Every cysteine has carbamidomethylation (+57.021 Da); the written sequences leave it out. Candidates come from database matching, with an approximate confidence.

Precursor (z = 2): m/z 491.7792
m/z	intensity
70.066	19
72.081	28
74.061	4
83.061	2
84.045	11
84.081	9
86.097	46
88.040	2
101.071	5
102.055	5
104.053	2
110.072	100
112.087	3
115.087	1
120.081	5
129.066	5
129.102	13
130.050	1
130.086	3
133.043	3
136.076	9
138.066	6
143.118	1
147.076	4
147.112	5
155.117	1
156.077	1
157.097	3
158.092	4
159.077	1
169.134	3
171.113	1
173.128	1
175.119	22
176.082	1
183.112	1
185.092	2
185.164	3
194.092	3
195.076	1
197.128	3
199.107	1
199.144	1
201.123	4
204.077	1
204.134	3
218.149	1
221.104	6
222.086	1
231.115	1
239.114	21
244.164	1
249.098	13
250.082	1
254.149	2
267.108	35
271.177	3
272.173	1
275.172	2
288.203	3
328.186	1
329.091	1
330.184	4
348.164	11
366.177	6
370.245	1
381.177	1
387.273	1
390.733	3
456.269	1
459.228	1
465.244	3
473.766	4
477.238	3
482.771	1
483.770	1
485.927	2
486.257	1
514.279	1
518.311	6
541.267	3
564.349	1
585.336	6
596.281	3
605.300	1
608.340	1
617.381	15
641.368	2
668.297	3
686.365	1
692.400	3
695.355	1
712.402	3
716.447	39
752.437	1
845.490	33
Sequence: HEVVMVLR (0.99)
Chemical formula: C43H75N13O11S
Mass error: +0.9 ppm
Backbone bonds with an ion: 7 of 7
From protein: Eukaryotic translation initiation factor 2 subunit 1 (TGGT1_313230, A0A125YGI2)
Protein positions: 87-94
Species: Toxoplasma gondii
Residues whose order the peaks leave open: none
Fragment assignments: 72.081 (immonium V), 84.045 (immonium E-H2O), 86.097 (immonium L/I), 102.055 (immonium E), 104.053 (immonium M), 110.072 (immonium H), 112.087 (immonium R-NH3), 158.092 (y1-NH3), 175.119 (y1), 199.144 (VV internal), 231.115 (VM internal), 239.114 (a2), 249.098 (b2-H2O), 267.108 (b2), 271.177 (y2-NH3), 288.203 (y2), 328.186 (EVV internal), 330.184 (VVM internal), 348.164 (b3-H2O), 366.177 (b3), 370.245 (y3-NH3), 387.273 (y3), 459.228 (EVVM internal), 465.244 (b4), 482.771 (parent-H2O^2), 518.311 (y4), 596.281 (b5), 617.381 (y5), 695.355 (b6), 716.447 (y6), 845.490 (y7)

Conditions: The biological source of the sample is Toxoplasma gondii GT1. RON4 immunoprecipitate run into SDS-PAGE gel, in-gel trypsin digestion, nanoLC (Easy nLC 1000, C18) on Q Exactive Plus Orbitrap. The proteins were cleaved with trypsin. The instrument was Q Exactive Plus.